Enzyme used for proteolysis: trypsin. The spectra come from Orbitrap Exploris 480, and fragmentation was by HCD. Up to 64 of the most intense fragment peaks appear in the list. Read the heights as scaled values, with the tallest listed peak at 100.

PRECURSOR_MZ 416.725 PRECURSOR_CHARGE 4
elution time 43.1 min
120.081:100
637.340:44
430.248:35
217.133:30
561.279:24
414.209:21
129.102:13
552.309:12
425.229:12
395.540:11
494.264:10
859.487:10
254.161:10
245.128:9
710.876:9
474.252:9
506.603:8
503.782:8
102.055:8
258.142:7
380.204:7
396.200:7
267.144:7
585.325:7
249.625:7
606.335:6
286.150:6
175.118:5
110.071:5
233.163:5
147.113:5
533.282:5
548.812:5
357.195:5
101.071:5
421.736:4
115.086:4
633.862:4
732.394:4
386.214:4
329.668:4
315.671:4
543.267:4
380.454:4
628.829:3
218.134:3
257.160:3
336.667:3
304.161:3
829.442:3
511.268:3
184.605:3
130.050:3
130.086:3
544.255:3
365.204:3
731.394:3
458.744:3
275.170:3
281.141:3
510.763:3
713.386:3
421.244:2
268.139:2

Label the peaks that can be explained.
147.113 is y1+ +K | 275.170 is y2+ +Q | 606.335 is y5+ +PPH | 859.487 is y7+ +PR | 430.248 is y7++ | 503.782 is y8++ +F | 552.309 is y9++ +P | 286.150 is b2+ +ER | 414.209 is b3+ +Q | 561.279 is b4+ +F | 281.141 is b4++ | 329.668 is b5++ +P | 129.102 is y1-H2O+ | 130.086 is y1-NH3+ | 257.160 is y2-H2O+ | 258.142 is y2-NH3+ | 421.736 is y7-NH3++ | 268.139 is b2-H2O+ | 396.200 is b3-H2O+ | 543.267 is b4-H2O+ | 544.255 is b4-NH3+ | 102.055 is a1+ | 386.214 is a3+ | 533.282 is a4+ | 217.133 is FP-CO internal | 245.128 is FP internal | 254.161 is PR internal | 585.325 is PRPPH internal | 713.386 is PRPPHQ internal | 101.071 is imm. Q | 110.071 is imm. H | 120.081 is imm. F

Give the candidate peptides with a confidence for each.
ERQFPFPRPPHQK
Certainty: 99%

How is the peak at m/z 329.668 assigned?
m/z 329.668 corresponds to b5++, i.e. the first 5 residues (ERQFP), charge 2+.

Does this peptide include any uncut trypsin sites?
It contains 1, located after R2.

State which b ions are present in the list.
b2, b3, b4 and b5.

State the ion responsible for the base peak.
The ion imm. F accounts for m/z 120.081: the immonium ion of phenylalanine.